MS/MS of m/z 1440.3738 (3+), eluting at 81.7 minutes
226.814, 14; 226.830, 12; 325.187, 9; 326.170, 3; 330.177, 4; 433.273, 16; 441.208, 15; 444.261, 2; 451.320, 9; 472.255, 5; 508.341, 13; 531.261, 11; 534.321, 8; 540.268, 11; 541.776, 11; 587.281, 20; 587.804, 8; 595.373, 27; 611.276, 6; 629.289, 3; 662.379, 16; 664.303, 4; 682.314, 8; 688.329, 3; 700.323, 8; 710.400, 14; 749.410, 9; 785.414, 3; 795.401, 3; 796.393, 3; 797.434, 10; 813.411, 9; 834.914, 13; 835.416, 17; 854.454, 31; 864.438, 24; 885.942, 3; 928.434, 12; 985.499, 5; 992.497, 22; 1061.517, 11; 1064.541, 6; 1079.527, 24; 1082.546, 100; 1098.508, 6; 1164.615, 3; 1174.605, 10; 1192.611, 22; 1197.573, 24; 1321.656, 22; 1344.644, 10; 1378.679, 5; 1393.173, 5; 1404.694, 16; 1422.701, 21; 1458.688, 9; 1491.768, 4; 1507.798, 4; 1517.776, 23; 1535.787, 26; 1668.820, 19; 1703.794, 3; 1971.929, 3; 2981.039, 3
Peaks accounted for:
ion	m/z
y(1) +K[TMTpro]	451.32
y(2) +G	508.34
y(3) +S	595.37
y(4) +D	710.40
y(5) +S	797.43
y(6) +G	854.45
y(7) +M	985.50
y(8) +P	1082.55
y(8)(2+)	541.78
y(9) +D	1197.57
y(10) +F	1344.64
y(11) +N	1458.69
y(13) +PL	1668.82
y(13)(2+)	834.91
y(16) +DST	1971.93
b(1) +[TMTpro]-Q	433.27
b(2) +T	534.32
b(3) +Q	662.38
b(4) +S	749.41
b(5) +D	864.44
b(6) +Q	992.50
b(7) +S	1079.53
b(8) +I	1192.61
b(9) +E	1321.66
b(10) +T	1422.70
b(11) +L	1535.79
y(8)-H2O	1064.54
b(7)-H2O	1061.52
b(8)-H2O	1174.61
b(10)-H2O	1404.69
b(11)-H2O	1517.78
a(8)	1164.62
a(11)	1507.80
int(PLN)	325.19
int(PTGGQ)	441.21
int(PLNF)	472.26
int(PLNFD)	587.28
y(13)(2+) 13C	835.42
Candidate: [TMTpro]-QTQSDQSIETLPTGGQSTAIDSTPLNFDPMGSDSGK[TMTpro]
P(correct): 99%
Runners-up: none in contention
Elemental formula: C169[13C]14H294N44[15N]4O69S | Calculated mass: 4318.1044 Da | Precursor mass error: -1.1 ppm | Cleavages seen: 24 of 35 | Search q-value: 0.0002 | Protein match: Peptidoglycan-associated lipoprotein (pal, Q6MQ51) | Neutral mass: 4318.100 Da | Order not shown by the fragments: P12-I20, D21-T23, P24-L25

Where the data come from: Biological source: Bdellovibrio bacteriovorus HD100. The sample: strain: HD100 and K-12 MG1655; material: cell pellet; genotype: wild type; medium: Ca/HEPES buffer. The proteins had been digested by trypsin. Mass spectrometer: Orbitrap Fusion Lumos.